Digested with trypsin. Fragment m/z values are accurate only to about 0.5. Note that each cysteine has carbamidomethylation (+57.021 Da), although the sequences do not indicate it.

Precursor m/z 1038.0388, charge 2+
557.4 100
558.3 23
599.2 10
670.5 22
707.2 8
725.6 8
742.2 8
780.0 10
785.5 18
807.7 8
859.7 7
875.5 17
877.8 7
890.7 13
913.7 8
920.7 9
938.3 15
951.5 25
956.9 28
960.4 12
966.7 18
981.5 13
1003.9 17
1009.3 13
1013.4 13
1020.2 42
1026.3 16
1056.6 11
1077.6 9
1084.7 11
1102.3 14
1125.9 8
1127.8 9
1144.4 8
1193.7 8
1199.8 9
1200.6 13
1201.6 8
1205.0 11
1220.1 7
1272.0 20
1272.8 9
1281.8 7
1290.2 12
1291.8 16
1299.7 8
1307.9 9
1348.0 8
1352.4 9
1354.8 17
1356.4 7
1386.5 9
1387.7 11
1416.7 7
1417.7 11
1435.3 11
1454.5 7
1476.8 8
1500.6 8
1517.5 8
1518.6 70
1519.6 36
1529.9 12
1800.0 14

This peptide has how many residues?
The peptide has 19 residues.

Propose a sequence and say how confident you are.
[+43.0058]-EELLAEFGSGTLDLPALTR (fairly high)

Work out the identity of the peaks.
557.4 y5, 558.3 y5 isotope, 599.2 b5, 670.5 y6, 785.5 y7, 875.5 b7, 1056.6 y10, 1200.6 y12, 1201.6 y12 isotope, 1272.8 b12-H2O, 1348.0 y13, 1387.7 b13-H2O, 1476.8 y14, 1500.6 b14-H2O, 1518.6 b14, 1519.6 b14 isotope, 1529.9 y15-H2O, 1800.0 b17

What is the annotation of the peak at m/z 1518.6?
The ion b14 accounts for m/z 1518.6: the first 14 residues (EELLAEFGSGTLDL), charge 1+.

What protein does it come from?
Epiplakin (EPPK1, P58107, Homo sapiens), residues 2551 to 2569.

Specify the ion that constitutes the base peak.
The peak at m/z 557.4 is assigned to y5, which represents the last 5 residues (PALTR), charge 1+.

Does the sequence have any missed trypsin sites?
Zero missed sites.